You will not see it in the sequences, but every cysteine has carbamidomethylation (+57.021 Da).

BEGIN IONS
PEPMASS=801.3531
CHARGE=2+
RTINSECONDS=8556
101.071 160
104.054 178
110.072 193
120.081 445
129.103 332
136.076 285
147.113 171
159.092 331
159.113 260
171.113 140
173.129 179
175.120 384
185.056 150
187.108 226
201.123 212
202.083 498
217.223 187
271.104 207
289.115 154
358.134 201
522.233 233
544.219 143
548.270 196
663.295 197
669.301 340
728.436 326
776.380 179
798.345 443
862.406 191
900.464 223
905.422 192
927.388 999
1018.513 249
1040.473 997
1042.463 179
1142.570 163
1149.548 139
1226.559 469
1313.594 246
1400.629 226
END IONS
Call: SNSSWLEEFSMER (confidence 99%)
PTMs: none; Chemical formula: C68H100N18O25S; Precursor error: +5.5 ppm; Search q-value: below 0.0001; Source protein: Voltage-dependent R-type calcium channel subunit alpha-1E (CACNA1E, Q15878); Residues: 2029-2041; Protein's organism: Homo sapiens; Residues the ladder does not order: S1-N2, S10-E12
Assigned peaks: 927.388 y7; 1040.473 y8; 202.083 b2; 1226.559 y9; 120.081 immonium F; 798.345 y6; 175.120 y1; 669.301 y5; 159.092 immonium W; 1313.594 y10; 522.233 y4; 1400.629 y11; 271.104 b3-H2O; 358.134 b4-H2O; 104.054 immonium M; 289.115 b3; 185.056 b2-NH3; 544.219 b5-H2O

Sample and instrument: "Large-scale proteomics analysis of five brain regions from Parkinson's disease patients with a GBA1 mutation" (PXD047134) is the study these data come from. The biological source of the sample is Homo sapiens. The sample: material: brain tissue; clinical group: idiopathic Parkinson's disease. Protease for the digest: trypsin. MS2 spectra: HCD, acquired on Q Exactive HF.